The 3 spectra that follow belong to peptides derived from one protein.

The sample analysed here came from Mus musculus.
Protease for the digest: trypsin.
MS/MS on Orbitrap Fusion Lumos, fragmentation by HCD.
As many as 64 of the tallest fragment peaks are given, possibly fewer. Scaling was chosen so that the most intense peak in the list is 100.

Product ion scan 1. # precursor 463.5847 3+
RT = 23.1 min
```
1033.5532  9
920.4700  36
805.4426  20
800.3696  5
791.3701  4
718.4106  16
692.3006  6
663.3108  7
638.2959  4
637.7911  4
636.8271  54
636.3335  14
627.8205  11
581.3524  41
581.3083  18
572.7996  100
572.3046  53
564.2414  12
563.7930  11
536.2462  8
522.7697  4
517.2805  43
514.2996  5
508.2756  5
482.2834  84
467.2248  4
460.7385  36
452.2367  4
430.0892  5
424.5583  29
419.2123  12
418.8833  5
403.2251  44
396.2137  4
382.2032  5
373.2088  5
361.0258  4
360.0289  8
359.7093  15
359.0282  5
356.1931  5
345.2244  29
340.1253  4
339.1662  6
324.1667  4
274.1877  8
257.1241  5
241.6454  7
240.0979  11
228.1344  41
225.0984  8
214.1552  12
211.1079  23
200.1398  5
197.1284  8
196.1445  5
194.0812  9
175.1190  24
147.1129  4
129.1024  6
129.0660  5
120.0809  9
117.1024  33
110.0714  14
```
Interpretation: VQQLDSHVHAVR
Match confidence: 0.99
Explained peaks:
572.80  y10-NH3++
482.28  y4
636.83  y11-NH3++
572.30  y10-H2O++
403.23  y7++
517.28  y9++
581.35  y5
228.13  b2
920.47  y8
460.74  y8++
345.22  y3
175.12  y1
211.11  b2-NH3
805.44  y7
581.31  y10++
718.41  y6
359.71  y6++
636.33  y11-H2O++
110.07  immonium H
1033.55  y9
274.19  y2
225.10  internal SH
241.65  y4++
339.17  b3-NH3
257.12  internal QQ
356.19  b3
508.28  y9-H2O++
200.14  a2
791.37  b7-NH3
522.77  b9++
340.13  internal DSH
324.17  internal SHV

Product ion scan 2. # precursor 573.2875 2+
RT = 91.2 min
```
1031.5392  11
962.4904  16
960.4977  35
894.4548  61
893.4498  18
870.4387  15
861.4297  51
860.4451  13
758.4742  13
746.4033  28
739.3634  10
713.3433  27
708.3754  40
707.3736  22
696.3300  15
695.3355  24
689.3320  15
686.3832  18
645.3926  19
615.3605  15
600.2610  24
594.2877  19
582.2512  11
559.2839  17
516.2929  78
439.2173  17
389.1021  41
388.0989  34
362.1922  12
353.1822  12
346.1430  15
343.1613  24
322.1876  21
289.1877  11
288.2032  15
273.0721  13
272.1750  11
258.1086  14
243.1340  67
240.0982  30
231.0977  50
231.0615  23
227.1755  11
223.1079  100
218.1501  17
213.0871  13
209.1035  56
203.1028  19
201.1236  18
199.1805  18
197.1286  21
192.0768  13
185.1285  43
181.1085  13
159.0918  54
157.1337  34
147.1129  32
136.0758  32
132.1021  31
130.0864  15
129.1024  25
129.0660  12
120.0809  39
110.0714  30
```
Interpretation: EQIDNLATEL
Match confidence: 0.99
Explained peaks:
243.13  y2-H2O
132.10  y1
240.10  b2-H2O
713.34  b6
695.34  b6-H2O
600.26  b5
258.11  b2
353.18  b3-H2O
362.19  y3
582.25  b5-H2O

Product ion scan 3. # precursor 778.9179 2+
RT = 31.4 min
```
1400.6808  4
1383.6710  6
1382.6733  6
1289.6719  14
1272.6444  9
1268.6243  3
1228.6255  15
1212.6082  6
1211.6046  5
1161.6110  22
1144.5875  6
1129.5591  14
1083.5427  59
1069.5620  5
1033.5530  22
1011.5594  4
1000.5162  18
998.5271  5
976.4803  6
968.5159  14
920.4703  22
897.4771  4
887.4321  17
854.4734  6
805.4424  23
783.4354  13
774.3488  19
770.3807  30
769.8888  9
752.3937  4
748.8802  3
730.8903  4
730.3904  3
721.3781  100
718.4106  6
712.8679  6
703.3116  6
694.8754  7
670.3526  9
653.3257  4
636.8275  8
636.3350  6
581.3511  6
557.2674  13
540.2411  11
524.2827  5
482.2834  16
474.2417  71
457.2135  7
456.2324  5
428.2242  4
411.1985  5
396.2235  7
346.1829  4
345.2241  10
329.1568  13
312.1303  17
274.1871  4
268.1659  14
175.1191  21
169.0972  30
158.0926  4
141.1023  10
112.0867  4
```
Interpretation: PAVQQLDSHVHAVR
Match confidence: 0.99
Explained peaks:
169.10  b2
805.44  y7
1033.55  y9
1161.61  y10
920.47  y8
175.12  y1
482.28  y4
1289.67  y11
268.17  b3
345.22  y3
141.10  a2
1272.64  y11-NH3
636.83  y11-NH3++
396.22  b4
694.88  y12++
581.35  y5
1144.59  y10-NH3
718.41  y6
636.34  y11-H2O++
976.48  b9
1212.61  b11
524.28  b5
158.09  y1-NH3
274.19  y2
752.39  b7
730.89  y13++ isotope
112.09  immonium R-NH3
730.39  y13++

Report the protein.
SNARE-associated protein Snapin (Snapin, Q9Z266).

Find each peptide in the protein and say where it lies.
PAVQQLDSHVHAVR (35-48), VQQLDSHVHAVR (37-48), EQIDNLATEL (56-65).

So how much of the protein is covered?
24 of 136 amino acid residues (18%).